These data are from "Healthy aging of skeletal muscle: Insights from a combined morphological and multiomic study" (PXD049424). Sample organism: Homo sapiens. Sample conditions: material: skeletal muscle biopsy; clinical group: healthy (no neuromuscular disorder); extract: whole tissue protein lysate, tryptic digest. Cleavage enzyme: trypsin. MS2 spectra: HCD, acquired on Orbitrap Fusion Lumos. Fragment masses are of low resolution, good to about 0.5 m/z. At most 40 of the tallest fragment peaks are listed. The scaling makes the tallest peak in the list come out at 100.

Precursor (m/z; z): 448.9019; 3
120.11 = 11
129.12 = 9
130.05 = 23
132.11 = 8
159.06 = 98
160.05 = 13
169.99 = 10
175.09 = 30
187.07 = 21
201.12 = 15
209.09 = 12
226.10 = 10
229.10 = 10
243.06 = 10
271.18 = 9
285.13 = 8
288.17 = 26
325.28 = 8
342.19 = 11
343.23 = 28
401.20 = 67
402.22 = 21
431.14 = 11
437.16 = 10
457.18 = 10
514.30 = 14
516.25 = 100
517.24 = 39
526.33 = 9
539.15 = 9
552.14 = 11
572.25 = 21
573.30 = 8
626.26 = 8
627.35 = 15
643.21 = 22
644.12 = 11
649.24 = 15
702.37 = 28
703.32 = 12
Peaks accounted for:
  175.09 y1
  288.17 y2
  401.20 y3
  201.12 y3 2+
  516.25 y4
  702.37 y5
  243.06 b2
  342.19 b3
  457.18 b4
  229.10 b4 2+
  572.25 b5
  643.21 b6
  271.18 y2-NH3
  226.10 b2-NH3
  626.26 b6-NH3
  159.06 imm(W)
  402.22 y3 M+1
  517.24 y4 M+1
  573.30 b5 M+1
  644.12 b6 M+1
  703.32 y5 M+1
Best match: NKVDDAWDLLR (confidence 99%)
Intensity explained: 70%
Source protein: Laminin subunit alpha-2 (LAMA2, P24043)
Residues the ladder does not order: N1-K2